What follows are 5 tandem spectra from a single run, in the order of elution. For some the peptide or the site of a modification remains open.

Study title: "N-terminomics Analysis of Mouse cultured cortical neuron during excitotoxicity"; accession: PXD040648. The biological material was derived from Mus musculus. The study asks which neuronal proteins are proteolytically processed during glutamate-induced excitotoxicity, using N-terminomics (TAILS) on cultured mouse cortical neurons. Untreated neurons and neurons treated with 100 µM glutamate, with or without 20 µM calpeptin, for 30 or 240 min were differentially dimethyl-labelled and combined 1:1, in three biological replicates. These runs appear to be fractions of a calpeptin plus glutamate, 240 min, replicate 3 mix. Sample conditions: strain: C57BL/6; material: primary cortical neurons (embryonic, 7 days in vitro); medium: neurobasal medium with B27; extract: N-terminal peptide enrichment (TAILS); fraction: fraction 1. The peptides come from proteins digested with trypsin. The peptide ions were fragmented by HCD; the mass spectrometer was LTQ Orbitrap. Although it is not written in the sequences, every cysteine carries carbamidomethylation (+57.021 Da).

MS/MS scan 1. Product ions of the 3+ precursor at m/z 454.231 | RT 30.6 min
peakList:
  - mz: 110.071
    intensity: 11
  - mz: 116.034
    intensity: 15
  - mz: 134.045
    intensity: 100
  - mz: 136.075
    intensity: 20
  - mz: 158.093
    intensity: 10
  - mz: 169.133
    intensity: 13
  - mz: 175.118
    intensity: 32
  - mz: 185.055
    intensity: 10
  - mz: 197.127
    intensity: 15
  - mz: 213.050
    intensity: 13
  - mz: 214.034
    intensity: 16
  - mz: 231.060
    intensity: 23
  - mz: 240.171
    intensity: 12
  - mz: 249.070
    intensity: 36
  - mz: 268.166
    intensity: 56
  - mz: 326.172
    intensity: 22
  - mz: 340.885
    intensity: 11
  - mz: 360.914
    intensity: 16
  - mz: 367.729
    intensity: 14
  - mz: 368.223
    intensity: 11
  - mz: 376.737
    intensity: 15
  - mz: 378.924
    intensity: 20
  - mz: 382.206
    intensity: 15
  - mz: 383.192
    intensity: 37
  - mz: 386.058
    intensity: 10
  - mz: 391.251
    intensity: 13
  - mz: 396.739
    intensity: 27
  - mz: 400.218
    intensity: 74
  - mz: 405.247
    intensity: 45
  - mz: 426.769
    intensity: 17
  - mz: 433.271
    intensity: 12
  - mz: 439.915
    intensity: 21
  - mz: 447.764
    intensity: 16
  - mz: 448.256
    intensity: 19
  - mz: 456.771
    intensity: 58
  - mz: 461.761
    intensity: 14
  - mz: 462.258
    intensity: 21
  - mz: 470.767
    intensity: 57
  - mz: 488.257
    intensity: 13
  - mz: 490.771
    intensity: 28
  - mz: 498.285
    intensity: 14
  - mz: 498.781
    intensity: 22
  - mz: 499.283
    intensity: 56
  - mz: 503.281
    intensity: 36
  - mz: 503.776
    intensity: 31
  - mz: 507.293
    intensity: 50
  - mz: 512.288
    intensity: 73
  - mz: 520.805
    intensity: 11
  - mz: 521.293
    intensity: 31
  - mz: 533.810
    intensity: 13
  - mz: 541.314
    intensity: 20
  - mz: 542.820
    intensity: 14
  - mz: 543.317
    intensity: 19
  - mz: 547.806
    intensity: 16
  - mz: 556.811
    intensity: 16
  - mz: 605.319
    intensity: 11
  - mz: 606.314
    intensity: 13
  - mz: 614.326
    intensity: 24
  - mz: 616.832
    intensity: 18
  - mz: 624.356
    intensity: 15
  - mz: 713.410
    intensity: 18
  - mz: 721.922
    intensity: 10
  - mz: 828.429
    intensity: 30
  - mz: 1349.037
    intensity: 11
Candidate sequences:
  QK[Dimethyl]DPVK[Dimethyl]GMTADD: 0.90
PTMs: dimethylation on K2 and dimethylation on K6 | From protein: Phosphatidylinositol transfer protein alpha isoform (Pitpna, P53810) | Position in protein: 260-271
Peak assignments:
116.034  y1-H2O+
134.045  y1+
169.133  int. PV-CO
197.127  int. PV
231.060  y2-H2O+
249.070  y2+
268.166  b2-NH3+
367.729  b6-H2O++
368.223  b6-NH3++
376.737  b6++
382.206  b3-H2O+
383.192  b3-NH3+
396.739  b7-NH3++
400.218  b3+
405.247  b7++
461.761  b8-H2O++
462.258  b8-NH3++
470.767  b8++
512.288  b9-H2O++
521.293  b9++
541.314  int. PVK[Dimethyl]GM
547.806  b10-H2O++
556.811  b10++
605.319  b11-H2O++
614.326  b11++

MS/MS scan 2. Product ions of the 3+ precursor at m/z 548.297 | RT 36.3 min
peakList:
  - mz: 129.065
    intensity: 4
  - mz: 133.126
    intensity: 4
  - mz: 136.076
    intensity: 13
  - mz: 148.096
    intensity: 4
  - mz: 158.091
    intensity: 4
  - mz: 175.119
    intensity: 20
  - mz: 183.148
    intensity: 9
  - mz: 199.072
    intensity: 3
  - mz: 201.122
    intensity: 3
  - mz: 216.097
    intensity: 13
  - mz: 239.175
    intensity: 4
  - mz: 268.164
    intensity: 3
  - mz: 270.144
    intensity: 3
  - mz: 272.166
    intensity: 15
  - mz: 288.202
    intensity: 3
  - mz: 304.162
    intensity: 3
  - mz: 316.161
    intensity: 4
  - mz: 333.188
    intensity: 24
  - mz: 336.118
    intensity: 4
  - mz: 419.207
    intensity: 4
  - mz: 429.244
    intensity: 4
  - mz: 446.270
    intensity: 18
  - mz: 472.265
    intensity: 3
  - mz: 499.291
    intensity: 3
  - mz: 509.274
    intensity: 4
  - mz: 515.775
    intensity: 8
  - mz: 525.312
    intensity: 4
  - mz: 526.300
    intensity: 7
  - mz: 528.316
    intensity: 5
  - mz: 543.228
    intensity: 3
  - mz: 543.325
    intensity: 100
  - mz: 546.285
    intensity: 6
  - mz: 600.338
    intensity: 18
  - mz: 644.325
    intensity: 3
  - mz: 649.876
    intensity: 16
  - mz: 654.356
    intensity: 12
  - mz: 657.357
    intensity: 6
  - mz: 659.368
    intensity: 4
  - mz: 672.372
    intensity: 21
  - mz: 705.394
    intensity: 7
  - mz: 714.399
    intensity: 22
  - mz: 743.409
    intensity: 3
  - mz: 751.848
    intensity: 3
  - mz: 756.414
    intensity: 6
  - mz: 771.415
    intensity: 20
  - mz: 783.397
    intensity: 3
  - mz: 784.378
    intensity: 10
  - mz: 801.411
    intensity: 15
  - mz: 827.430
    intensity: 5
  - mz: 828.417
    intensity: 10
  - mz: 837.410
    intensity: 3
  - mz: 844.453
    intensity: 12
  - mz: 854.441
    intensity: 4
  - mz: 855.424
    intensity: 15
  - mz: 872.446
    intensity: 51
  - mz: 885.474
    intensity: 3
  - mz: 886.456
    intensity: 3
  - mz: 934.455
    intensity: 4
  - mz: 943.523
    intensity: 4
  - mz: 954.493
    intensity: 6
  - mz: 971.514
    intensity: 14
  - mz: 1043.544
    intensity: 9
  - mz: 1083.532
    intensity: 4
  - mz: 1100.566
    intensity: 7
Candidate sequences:
  TNEVK[Dimethyl]SGGAVEPLGTR: 0.85
  something unlisted: 0.15
PTMs: dimethylation on K5 | From protein: Zinc finger protein ZPR1 (Zpr1, Q62384) | Position in protein: 295-310
Peak assignments:
129.065  int. GA
158.091  y1-NH3+
175.119  y1+
199.072  b2-NH3+
216.097  b2+
268.164  int. PLG
272.166  y5++
316.161  y3-NH3+
333.188  y3+
429.244  y4-NH3+
446.270  y4+
499.291  int. NEVK[Dimethyl]
525.312  y5-H2O+
526.300  y5-NH3+
543.325  y5+
600.338  b5+
649.876  y13++
654.356  y6-H2O+
672.372  y6+
705.394  y14-H2O++
714.399  y14++
771.415  y15++
783.397  b8-H2O+
784.378  b8-NH3+
801.411  b8+
844.453  a9+
854.441  b9-H2O+
855.424  b9-NH3+
872.446  b9+
943.523  a10+
954.493  b10-NH3+
971.514  b10+
1043.544  y11+
1083.532  b11-NH3+
1100.566  b11+

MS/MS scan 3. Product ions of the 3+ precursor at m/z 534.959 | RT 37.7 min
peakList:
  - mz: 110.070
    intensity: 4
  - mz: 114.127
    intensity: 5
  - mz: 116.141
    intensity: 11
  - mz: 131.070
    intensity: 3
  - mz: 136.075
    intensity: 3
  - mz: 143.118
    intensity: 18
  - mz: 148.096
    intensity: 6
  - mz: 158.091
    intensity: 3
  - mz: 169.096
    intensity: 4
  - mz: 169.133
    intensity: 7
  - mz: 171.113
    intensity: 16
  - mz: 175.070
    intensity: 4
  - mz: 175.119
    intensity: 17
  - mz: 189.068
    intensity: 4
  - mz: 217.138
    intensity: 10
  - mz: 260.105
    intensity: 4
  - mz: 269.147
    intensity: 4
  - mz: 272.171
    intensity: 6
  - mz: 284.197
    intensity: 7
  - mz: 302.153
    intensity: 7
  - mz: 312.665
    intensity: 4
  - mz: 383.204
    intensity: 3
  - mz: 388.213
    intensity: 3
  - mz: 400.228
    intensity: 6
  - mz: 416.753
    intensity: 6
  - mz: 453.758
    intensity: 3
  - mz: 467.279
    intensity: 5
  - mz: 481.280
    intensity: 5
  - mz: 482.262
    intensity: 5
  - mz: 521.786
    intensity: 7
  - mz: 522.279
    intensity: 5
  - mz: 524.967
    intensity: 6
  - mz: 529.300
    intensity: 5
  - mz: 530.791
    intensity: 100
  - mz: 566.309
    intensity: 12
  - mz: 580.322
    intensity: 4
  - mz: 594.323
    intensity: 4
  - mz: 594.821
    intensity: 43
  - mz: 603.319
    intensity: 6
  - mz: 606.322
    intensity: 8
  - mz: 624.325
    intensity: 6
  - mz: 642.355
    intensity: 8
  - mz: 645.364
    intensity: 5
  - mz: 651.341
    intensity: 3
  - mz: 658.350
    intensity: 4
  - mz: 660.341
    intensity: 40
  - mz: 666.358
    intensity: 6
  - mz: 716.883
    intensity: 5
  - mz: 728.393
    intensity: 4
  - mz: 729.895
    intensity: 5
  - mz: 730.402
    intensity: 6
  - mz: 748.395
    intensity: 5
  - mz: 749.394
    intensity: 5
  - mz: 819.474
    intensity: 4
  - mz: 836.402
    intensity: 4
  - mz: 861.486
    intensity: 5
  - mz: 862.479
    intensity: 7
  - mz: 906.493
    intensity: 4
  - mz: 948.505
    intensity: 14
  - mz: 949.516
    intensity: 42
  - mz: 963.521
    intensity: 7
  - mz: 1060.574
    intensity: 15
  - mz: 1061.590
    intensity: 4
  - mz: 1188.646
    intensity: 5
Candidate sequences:
  AVIMGAPGSGK[Dimethyl]GTVSSR: 0.85
  something unlisted: 0.15
PTMs: dimethylation on K11 | From protein: GTP:AMP phosphotransferase AK3, mitochondrial (Ak3, Q9WTP7) | Position in protein: 10-26
Peak assignments:
143.118  a2+
158.091  y1-NH3+
169.096  int. AP
171.113  b2+
175.070  int. SS
175.119  y1+
189.068  int. MG
260.105  int. MGA
284.197  b3+
302.153  int. IMG
453.758  y9++
482.262  y10++
521.786  y11-H2O++
522.279  y11-NH3++
530.791  y11++
566.309  y12++
594.821  y13++
606.322  y6+
651.341  y14-H2O++
660.341  y14++
716.883  y15++
819.474  y8+
906.493  y9+
963.521  y10+
1060.574  y11+

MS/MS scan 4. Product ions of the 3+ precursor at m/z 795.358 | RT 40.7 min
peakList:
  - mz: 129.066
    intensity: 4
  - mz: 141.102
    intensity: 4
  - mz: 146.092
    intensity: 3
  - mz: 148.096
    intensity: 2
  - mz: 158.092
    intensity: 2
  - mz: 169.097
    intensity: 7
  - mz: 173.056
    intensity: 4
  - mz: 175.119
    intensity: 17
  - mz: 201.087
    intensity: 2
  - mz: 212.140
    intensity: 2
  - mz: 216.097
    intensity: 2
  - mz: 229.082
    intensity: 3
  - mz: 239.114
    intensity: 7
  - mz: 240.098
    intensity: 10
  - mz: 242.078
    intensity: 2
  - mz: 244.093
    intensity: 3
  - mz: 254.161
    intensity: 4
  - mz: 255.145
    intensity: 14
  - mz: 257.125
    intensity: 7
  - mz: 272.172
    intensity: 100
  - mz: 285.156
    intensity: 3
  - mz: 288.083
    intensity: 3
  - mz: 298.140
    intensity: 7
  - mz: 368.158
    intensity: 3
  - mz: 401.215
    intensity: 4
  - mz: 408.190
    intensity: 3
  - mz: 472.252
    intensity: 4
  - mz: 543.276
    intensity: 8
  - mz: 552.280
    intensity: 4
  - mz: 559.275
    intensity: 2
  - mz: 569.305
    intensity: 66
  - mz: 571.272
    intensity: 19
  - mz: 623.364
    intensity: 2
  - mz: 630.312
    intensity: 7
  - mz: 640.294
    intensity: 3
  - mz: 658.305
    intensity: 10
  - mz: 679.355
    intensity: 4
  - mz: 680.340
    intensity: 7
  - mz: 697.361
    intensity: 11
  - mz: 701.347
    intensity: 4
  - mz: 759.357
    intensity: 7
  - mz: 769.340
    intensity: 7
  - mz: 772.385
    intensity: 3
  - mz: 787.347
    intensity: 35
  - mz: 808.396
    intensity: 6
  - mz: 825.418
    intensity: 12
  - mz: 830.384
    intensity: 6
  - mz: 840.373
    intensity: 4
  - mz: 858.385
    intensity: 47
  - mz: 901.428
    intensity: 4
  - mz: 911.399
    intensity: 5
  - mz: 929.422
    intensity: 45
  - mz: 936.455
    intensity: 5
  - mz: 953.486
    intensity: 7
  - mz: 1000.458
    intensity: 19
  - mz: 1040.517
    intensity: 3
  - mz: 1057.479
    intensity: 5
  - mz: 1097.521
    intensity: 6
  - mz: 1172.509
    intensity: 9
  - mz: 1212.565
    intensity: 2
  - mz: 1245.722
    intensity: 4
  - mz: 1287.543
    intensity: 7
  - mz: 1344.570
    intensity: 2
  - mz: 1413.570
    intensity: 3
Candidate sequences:
  ADADK[Butyryl]SEAAAGDDGSQQQPAEPR: 0.75
  something unlisted: 0.25
Peak assignments:
129.066  int. AG
141.102  int. PA-CO
158.092  y1-NH3+
169.097  int. PA
173.056  int. GD
175.119  y1+
201.087  int. EA
216.097  int. SQ
240.098  b3-H2O+
244.093  int. AGD
254.161  y2-H2O+
255.145  y2-NH3+
257.125  int. QQ
272.172  y2+
285.156  y5++
288.083  int. GDD
298.140  int. PAE
401.215  y3+
472.252  y4+
543.276  a5+
552.280  y5-NH3+
569.305  y5+
571.272  b5+
630.312  a6+
640.294  b6-H2O+
658.305  b6+
679.355  y6-H2O+
680.340  y6-NH3+
697.361  y6+
759.357  a7+
769.340  b7-H2O+
787.347  b7+
808.396  y7-NH3+
825.418  y7+
840.373  b8-H2O+
858.385  b8+
901.428  a9+
929.422  b9+
936.455  y8-NH3+
953.486  y8+
1000.458  b10+
1040.517  y9+
1057.479  b11+
1172.509  b12+
1212.565  y11+
1287.543  b13+
1413.570  b15-H2O+

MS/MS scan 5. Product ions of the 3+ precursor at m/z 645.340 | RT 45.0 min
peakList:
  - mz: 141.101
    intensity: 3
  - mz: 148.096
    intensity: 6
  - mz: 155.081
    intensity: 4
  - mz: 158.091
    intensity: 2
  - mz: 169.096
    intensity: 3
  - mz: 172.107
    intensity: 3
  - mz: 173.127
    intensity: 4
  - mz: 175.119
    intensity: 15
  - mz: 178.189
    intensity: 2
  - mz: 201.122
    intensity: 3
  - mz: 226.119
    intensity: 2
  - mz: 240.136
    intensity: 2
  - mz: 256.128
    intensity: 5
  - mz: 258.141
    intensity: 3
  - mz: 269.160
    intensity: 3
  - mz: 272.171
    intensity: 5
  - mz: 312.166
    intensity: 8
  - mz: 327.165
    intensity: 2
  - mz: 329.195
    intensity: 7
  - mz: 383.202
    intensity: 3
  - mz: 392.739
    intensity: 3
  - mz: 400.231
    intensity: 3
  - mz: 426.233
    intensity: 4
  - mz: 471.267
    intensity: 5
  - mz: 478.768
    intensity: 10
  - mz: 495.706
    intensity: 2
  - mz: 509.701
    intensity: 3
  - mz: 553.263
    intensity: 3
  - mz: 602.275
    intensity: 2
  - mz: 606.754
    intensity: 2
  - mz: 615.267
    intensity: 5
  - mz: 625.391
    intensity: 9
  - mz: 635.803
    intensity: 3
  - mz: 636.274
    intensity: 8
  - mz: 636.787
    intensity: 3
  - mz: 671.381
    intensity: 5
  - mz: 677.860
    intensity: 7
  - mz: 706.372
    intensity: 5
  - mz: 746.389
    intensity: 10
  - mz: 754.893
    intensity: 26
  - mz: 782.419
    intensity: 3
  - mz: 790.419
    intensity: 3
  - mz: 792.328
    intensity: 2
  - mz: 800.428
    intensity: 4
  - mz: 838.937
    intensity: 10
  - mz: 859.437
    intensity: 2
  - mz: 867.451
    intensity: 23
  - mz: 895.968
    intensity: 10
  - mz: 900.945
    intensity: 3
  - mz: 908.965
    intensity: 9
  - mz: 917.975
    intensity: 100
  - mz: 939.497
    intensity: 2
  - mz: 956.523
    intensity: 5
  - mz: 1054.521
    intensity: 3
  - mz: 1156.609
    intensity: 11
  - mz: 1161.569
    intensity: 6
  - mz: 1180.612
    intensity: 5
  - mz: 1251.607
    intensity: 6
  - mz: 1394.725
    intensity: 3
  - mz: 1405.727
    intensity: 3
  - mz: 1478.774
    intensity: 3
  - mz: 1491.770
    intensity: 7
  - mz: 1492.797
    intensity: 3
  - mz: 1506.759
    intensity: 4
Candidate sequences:
  [Dimethyl]-ATGPAPGPSVDRETVAAPGR: 0.90
PTMs: dimethylation on the N-terminus | From protein: Microtubule-associated protein 6 (Map6, Q7TSJ2) | Position in protein: 78-97
Peak assignments:
141.101  int. PA-CO
155.081  int. GP
158.091  y1-NH3+
169.096  int. PA
173.127  a2+
175.119  y1+
201.122  b2+
226.119  int. GPA
240.136  b3-H2O+
256.128  int. TGP
258.141  b3+
312.166  y3-NH3+
327.165  int. TGPA
329.195  y3+
383.202  y4-NH3+
400.231  y4+
426.233  b5+
471.267  y5+
478.768  y9++
553.263  int. PGPSVD
671.381  y7+
677.860  y13++
706.372  y14++
746.389  b9-H2O+
754.893  y15++
782.419  y8-H2O+
790.419  y16++
800.428  y8+
838.937  y17++
867.451  y18++
908.965  y19-H2O++
917.975  y19++
939.497  y9-NH3+
956.523  y9+
1054.521  y10-NH3+
1394.725  y14-NH3+
1491.770  y15-NH3+